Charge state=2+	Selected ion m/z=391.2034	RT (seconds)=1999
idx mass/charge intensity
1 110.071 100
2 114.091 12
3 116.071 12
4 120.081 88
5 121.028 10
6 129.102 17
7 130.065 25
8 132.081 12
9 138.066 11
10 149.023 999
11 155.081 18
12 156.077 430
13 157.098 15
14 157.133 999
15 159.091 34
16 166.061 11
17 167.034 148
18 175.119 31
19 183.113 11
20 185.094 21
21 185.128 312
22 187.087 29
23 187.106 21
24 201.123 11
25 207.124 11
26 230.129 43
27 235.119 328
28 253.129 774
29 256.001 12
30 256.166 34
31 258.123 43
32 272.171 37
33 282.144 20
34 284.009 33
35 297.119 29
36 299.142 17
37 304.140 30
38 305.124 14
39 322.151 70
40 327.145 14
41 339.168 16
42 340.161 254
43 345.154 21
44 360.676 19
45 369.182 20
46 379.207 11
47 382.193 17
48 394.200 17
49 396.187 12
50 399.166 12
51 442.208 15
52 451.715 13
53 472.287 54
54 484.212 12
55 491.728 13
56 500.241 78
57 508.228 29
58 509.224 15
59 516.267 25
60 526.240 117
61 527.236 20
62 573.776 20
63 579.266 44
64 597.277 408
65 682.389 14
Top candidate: AIAWSPH
Conf.: 0.98
Chemical formula: C37H52N10O9
Source protein: Fizzy-related protein homolog (FZR1, Q9UM11)
Position in protein: 360-366
Observed mass: 780.392 Da
Residues whose order the peaks leave open: A1-I2
Peak identities:
110.071	imm. H
138.066	y1-18
156.077	y1
157.098	int. SP-28
157.133	a2
159.091	imm. W
185.094	int. SP
185.128	b2
230.129	int. AW-28
235.119	y2-18
253.129	y2
256.166	b3
258.123	int. AW
299.142	y5^2
322.151	y3-18
327.145	int. AWS-18
340.161	y3
345.154	int. AWS
442.208	int. AWSP
508.228	y4-18
526.240	y4
579.266	y5-18
597.277	y5

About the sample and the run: Sample from Homo sapiens. Precursor fragmentation: HCD.